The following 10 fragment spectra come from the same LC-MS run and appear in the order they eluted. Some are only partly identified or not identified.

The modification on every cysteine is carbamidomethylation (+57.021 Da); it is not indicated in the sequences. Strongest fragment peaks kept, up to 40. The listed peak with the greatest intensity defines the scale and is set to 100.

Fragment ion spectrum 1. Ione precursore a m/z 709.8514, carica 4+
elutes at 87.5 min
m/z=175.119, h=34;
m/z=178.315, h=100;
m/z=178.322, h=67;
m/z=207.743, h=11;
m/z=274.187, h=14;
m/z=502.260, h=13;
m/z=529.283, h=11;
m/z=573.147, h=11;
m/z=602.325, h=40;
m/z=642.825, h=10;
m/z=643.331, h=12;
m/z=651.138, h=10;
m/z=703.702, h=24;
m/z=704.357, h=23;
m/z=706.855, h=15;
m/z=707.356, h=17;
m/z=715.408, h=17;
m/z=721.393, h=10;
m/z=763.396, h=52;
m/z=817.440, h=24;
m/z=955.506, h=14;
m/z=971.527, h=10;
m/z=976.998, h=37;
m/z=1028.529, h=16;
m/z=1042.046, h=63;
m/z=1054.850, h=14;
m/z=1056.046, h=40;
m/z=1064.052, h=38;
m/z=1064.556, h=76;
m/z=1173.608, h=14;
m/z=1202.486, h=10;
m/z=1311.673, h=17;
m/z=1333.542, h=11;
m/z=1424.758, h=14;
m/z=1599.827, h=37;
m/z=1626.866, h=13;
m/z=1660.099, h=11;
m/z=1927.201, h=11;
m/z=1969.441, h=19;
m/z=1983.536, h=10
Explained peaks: -
Sequences that fit: no confident match
Observed mass: 2835.376 Da

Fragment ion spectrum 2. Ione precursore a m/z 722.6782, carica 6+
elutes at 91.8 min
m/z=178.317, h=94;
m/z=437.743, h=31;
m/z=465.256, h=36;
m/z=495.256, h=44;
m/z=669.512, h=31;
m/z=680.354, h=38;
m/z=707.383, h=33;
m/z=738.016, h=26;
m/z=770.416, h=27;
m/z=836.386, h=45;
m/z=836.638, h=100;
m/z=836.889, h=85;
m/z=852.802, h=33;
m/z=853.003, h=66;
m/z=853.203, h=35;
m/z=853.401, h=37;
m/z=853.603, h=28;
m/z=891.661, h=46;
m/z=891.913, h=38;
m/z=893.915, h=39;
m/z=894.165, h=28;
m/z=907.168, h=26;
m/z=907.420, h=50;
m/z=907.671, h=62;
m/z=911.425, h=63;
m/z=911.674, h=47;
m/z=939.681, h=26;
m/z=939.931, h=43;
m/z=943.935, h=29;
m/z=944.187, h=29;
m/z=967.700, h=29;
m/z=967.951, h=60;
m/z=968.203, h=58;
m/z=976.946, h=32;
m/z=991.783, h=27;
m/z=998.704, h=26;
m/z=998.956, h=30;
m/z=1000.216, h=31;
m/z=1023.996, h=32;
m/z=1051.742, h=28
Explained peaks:
770.416	z7
991.783	z26+++
437.743	b7++
495.256	b8++
465.256	c3
707.383	c5
680.354	c12++
1023.996	c18++
Sequences that fit:
1. RYQLEAIDPQAGEPFNAEHHQAMAMQESHDLEPNSVIK	60%
Observed mass: 4330.026 Da

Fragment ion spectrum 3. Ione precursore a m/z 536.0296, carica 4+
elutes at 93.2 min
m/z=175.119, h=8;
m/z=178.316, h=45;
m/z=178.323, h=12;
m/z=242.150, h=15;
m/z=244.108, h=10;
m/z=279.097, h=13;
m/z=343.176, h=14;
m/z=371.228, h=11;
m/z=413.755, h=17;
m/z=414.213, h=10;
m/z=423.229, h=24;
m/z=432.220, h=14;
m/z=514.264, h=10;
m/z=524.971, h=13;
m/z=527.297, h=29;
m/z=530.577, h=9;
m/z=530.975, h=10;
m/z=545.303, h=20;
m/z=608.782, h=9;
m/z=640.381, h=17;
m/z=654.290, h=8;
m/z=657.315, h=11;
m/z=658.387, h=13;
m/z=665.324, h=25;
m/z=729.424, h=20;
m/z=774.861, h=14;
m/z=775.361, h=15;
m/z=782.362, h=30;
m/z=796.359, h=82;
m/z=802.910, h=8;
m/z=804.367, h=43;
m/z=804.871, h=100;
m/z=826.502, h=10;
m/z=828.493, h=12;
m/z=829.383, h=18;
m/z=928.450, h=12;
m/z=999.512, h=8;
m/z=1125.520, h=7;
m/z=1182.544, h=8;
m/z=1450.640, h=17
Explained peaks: -
Sequences that fit: not identified
Observed mass: 2140.089 Da

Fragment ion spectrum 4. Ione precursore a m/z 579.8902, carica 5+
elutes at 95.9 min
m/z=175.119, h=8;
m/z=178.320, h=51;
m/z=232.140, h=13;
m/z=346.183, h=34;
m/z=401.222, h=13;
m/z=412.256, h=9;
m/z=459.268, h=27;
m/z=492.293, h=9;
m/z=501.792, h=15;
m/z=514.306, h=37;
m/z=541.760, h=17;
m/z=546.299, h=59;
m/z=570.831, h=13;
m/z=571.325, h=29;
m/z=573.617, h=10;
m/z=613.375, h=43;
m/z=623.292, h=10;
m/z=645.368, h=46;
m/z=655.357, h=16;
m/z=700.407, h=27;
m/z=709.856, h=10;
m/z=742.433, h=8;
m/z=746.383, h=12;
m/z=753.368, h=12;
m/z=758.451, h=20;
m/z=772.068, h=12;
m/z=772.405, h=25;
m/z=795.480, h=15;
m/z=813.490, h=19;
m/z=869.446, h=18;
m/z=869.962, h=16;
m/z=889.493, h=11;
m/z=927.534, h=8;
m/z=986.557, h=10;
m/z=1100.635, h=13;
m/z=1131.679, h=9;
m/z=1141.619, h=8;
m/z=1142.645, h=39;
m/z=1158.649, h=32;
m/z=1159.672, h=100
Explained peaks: -
Sequences that fit: unknown
Observed mass: 2894.415 Da
Part of the spectrum fits: GVLMLVSINGR, 2+, precursor 579.84. Ions: y1 175.119, y2 232.140, y3 346.183, b4 401.222, y4 459.268, b5 514.306, y5 546.299, b6 613.375, y6 645.368, b7 700.407, y7 758.451, b8 813.490, y8 889.493, b9 927.534

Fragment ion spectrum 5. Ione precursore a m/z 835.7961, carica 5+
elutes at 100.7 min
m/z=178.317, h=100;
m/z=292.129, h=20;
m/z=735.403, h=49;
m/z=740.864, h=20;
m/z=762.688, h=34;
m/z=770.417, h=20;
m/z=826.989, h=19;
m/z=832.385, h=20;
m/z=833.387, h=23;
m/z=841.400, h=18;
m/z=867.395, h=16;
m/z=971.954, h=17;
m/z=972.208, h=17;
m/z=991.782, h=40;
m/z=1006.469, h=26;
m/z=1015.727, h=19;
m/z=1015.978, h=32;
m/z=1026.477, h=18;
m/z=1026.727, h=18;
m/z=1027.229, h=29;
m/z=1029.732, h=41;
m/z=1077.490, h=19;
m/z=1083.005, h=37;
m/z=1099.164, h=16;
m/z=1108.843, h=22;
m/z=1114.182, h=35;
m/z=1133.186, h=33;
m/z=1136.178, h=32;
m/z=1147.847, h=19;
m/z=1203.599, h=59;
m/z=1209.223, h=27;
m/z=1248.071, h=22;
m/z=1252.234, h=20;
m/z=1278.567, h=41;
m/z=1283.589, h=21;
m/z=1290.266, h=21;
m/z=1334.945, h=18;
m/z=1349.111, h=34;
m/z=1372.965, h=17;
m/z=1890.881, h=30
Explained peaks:
1083.005	y19++
770.417	z7
841.400	z15++
1006.469	z18++
762.688	z20+++
867.395	z23+++
991.782	z26+++
1147.847	z31+++
1209.223	z33+++
1252.234	z34+++
292.129	b2
735.403	c6
1203.599	c11
1890.881	c17
1248.071	c22++
832.385	c22+++
1283.589	c23++
1349.111	c24++
1136.178	c30+++
1278.567	c34+++
Sequences that fit:
1. YQLEAIDPQAGEPFNAEHHQAMAMQESHDLEPNSVIK	90%
PTMs: none | Chemical formula: C180H272N50O61S2 | Monoisotopic mass: 4173.9160 Da | Bonds covered: 14 of 36 | Observed mass: 4173.944 Da

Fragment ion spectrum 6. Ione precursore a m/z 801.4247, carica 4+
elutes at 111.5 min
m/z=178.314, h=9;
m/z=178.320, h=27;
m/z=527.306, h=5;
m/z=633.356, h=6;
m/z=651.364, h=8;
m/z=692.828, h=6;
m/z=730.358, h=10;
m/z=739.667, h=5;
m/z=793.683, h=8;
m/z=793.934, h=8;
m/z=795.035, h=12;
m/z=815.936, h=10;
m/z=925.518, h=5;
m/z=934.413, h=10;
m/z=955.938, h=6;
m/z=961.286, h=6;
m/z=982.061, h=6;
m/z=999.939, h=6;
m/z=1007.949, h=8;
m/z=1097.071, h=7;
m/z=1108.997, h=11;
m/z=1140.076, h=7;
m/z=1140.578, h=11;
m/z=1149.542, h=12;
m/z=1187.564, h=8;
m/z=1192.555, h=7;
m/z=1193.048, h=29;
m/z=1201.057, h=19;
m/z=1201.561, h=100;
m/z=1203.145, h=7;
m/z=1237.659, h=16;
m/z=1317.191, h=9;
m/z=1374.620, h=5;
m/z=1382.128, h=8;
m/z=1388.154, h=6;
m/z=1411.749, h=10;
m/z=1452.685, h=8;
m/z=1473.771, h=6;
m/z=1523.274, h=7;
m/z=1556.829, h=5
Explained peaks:
925.518	z8
633.356	z11++
1237.659	z22++
730.358	c6
1140.076	c20++
1317.191	c23++
1523.274	c27++
1140.578	c20++ M+1
Sequences that fit:
1. FM[Oxidation]ALAYQANAELPKPYPRPSLQIDPVTR	60%
Observed mass: 3201.670 Da

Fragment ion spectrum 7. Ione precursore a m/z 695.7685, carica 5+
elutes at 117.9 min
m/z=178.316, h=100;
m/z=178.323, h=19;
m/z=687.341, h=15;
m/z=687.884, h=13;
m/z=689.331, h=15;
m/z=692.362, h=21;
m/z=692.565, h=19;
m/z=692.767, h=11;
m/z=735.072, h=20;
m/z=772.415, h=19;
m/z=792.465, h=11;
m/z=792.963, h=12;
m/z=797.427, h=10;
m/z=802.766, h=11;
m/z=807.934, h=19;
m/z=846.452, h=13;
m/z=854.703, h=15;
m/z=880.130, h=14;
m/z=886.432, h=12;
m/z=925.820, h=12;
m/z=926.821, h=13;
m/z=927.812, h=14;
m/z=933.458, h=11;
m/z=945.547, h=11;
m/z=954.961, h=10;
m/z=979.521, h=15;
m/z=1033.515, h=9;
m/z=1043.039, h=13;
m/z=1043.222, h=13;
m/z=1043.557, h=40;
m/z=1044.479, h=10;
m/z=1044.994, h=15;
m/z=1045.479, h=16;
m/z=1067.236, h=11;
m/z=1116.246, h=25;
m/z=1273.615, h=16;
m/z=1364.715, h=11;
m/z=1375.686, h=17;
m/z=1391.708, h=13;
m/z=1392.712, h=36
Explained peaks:
792.465	y15++
735.072	z21+++
1273.615	c12
886.432	c17++
954.961	c18++
1043.222	c30+++
692.362	precursor-NH3^5
692.565	precursor-NH3^5 M+1
692.767	precursor-NH3^5 M+2
792.963	y15++ M+1
1043.557	c30+++ M+1
Sequences that fit:
1. VSAEHGIQTFADNAEAIHGVDVIVLAVKPQAM[Oxidation]K	60%
Observed mass: 3473.806 Da

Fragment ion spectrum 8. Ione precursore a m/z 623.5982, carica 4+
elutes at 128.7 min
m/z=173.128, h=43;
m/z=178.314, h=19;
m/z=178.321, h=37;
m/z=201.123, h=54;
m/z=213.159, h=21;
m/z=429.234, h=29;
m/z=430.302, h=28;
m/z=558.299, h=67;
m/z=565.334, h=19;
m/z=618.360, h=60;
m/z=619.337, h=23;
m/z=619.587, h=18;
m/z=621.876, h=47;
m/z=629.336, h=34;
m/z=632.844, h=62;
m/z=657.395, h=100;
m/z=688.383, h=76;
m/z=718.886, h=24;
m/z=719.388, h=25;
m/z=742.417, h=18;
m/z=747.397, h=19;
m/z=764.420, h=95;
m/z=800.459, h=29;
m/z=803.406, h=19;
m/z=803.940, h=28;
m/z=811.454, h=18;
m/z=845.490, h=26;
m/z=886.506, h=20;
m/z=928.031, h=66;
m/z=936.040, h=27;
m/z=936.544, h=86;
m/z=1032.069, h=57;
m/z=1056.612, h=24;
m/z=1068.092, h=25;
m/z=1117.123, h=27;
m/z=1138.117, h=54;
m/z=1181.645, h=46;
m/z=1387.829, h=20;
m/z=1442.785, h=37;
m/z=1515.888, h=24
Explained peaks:
1032.069	y19++
688.383	y19+++
764.420	y21+++
803.406	z7
632.844	z11++
718.886	z13++
747.397	z14++
803.940	z15++
1138.117	z21++
201.123	b2
429.234	b4
886.506	c8
1056.612	c10
845.490	c16++
1117.123	c21++
1181.645	c22++
173.128	a2
619.337	precursor-NH3++++
213.159	VI internal
619.587	precursor-NH3++++ M+1
719.388	z13++ M+1
Sequences that fit:
1. SLDIPMVILGTAHPVKFPEAVEK	65%
2. SLDLPMVILGTAHPVKFPEAVEK	20%
Observed mass: 2490.364 Da

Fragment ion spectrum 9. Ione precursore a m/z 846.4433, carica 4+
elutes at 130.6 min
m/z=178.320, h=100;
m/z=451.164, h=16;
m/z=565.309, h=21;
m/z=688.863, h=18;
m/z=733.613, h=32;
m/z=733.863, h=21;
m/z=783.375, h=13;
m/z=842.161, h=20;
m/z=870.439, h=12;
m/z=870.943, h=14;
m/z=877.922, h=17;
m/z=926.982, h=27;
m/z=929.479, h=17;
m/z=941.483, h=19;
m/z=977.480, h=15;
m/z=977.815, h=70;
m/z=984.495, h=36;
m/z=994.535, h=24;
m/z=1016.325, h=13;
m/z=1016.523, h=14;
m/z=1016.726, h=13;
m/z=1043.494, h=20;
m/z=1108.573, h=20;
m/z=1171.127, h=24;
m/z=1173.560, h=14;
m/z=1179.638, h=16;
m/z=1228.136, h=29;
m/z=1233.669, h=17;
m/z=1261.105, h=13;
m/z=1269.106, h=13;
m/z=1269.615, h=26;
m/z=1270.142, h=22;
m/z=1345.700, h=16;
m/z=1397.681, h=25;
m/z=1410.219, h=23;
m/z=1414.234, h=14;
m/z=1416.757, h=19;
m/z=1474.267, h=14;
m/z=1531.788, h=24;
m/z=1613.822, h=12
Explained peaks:
1171.127	z21++
1345.700	z23++
1410.219	z24++
1474.267	z25++
565.309	c5
1043.494	c8
977.480	c16++
1414.234	c24++
Sequences that fit:
1. FTGNKEYWKPDDVKIDNLIFAITTDPSVR	60%
Observed mass: 3381.744 Da

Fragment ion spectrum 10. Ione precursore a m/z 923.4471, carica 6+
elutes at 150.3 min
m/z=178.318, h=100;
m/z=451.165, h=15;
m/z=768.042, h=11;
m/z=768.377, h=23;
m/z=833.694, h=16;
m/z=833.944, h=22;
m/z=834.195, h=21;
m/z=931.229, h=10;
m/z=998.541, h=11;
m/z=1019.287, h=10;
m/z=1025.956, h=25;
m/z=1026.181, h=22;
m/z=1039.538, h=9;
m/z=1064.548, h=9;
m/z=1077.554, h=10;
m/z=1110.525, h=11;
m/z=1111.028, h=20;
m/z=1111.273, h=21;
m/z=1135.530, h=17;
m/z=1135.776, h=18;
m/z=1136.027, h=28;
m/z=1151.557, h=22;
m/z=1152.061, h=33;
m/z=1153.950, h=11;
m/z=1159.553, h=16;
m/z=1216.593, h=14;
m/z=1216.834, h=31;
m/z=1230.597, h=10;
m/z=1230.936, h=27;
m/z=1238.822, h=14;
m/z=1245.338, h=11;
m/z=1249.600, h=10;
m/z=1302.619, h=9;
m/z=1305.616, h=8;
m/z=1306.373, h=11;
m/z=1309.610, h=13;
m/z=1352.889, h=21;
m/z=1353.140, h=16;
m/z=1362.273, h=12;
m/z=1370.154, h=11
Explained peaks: -
Sequences that fit: no peptide assigned
Observed mass: 5534.639 Da

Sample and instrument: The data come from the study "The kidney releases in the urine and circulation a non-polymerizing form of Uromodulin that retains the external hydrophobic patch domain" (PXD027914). Experimental condition: organism: Homo sapiens; method: Orbitrap Fusion Lumos, trypsin digest, EThcD. The sample was digested using trypsin. Fragmentation used: EThcD.